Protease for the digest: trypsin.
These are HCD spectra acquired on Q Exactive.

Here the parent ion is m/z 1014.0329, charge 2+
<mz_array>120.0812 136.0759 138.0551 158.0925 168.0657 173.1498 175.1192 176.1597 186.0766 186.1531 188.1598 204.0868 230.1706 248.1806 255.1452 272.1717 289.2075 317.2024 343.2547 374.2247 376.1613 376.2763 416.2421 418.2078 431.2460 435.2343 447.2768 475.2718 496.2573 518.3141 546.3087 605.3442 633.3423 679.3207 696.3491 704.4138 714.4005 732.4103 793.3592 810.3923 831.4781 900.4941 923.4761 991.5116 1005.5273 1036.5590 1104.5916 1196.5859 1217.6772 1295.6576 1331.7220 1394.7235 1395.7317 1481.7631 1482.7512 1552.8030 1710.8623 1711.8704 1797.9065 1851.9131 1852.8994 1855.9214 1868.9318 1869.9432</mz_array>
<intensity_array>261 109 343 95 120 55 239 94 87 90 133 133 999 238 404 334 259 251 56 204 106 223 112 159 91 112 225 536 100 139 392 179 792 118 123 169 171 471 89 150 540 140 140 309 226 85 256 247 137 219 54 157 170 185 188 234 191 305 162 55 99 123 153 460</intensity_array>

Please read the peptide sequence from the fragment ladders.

The uncharged mass of the precursor at m/z 1014.0329 (2+) is 2026.051 Da.

y ions in order from the C-terminus, measured from water plus a proton (19.018):
y1 175.1192: +156.1014 = R
y2 272.1717: +97.0525 = P
y3 435.2343: +163.0626 = Y
y5 696.3491: +261.1148 = perhaps F + N (order unknown)
y6 810.3923: +114.0432 = N
y7 923.4761: +113.0838 = L/I
y8 1036.5590: +113.0829 = L/I
y9 1196.5859: +160.0269 = C(+57.02)
y10 1295.6576: +99.0717 = V
y11 1394.7235: +99.0659 = V
y12 1481.7631: +87.0396 = S
y13 1552.8030: +71.0399 = A
y15 1710.8623: +158.0593 = perhaps A + S, or G + T (order unknown)
MH+ - last y ion: 316.20 = S with the terminal +229.16

Take a proton (1.007) as the start and read the b series from the N-terminus:
b1 317.2024: +316.1951 = S with the terminal +229.16
b2 374.2247: +57.0223 = G
b3 475.2718: +101.0471 = T
b4 546.3087: +71.0369 = A
b5 633.3423: +87.0336 = S
b6 732.4103: +99.0680 = V
b7 831.4781: +99.0678 = V
b8 991.5116: +160.0335 = C(+57.02)
b9 1104.5916: +113.0800 = L/I
b10 1217.6772: +113.0856 = L/I
b11 1331.7220: +114.0448 = N

So far the sequence reads (+229.16)-SGTASVVC(+57.02)LLN{261.1148}YPR, with masses in place of the unread parts. Each L may be isoleucine.

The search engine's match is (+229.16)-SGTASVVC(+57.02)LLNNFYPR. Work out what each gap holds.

NF weighs 261.111, for the gap of 261.1148.
Total: 2026.051 Da calculated, 2026.051 Da from the precursor.

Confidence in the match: confident, 99%
Peak annotations: 175.1192 [y1] | 272.1717 [y2] | 435.2343 [y3] | 696.3491 [y5] | 810.3923 [y6] | 923.4761 [y7] | 1036.5590 [y8] | 1196.5859 [y9] | 1295.6576 [y10] | 1394.7235 [y11] | 1481.7631 [y12] | 1552.8030 [y13] | 1710.8623 [y15] | 317.2024 [b1] | 374.2247 [b2] | 475.2718 [b3] | 546.3087 [b4] | 633.3423 [b5] | 732.4103 [b6] | 831.4781 [b7] | 991.5116 [b8] | 1104.5916 [b9] | 1217.6772 [b10] | 1331.7220 [b11] | 158.0925 [y1-NH3] | 255.1452 [y2-NH3] | 418.2078 [y3-NH3] | 679.3207 [y5-NH3] | 793.3592 [y6-NH3] | 714.4005 [b6-H2O] | 289.2075 [a1] | 447.2768 [a3] | 518.3141 [a4] | 605.3442 [a5] | 704.4138 [a6] | 1005.5273 [p-NH3^2] | 376.1613 [int. NNF] | 120.0812 [F immonium] | 136.0759 [Y immonium] | 230.1706 [whole tag] | 1395.7317 [y11 iso1] | 1711.8704 [y15 iso1]